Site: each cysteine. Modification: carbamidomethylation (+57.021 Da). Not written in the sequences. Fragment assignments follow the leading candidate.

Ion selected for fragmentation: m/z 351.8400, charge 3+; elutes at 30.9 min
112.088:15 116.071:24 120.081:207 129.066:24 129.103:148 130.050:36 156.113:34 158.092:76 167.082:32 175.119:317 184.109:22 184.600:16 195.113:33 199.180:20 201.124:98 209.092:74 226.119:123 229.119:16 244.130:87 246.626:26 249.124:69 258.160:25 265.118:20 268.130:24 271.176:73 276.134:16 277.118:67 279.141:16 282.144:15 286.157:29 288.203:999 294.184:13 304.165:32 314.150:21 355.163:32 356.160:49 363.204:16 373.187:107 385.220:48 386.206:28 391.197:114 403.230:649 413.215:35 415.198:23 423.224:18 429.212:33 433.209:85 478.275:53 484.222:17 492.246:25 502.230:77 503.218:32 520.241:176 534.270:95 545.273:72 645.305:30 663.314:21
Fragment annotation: 175.12: y1, 288.20: y2, 403.23: y3, 534.27: y4, 663.31: y5, 244.13: b2, 391.20: b3, 520.24: b4, 158.09: y1-17, 271.18: y2-17, 385.22: y3-18, 386.21: y3-17, 645.31: y5-18, 226.12: b2-18, 373.19: b3-18, 502.23: b4-18, 503.22: b4-17, 363.20: a3, 492.25: a4, 201.12: int(DL-28), 229.12: int(DL), 249.12: int(FE-28), 277.12: int(FE), 112.09: Imm-R-17, 120.08: Imm-F
Ranked matches:
1. DKFEMDLR	very high
Mods: none
Share of listed intensity explained: 76%
Cleavages seen: 6 of 7
Source protein: Plasmalemma vesicle-associated protein (PLVAP, Q9BX97)
Position in protein: 231-238
Neutral mass: 1052.498 Da
Residues whose order the peaks leave open: D1-K2

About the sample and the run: The material is from Homo sapiens. Peptides were produced with trypsin as the protease. Spectra were acquired by HCD fragmentation.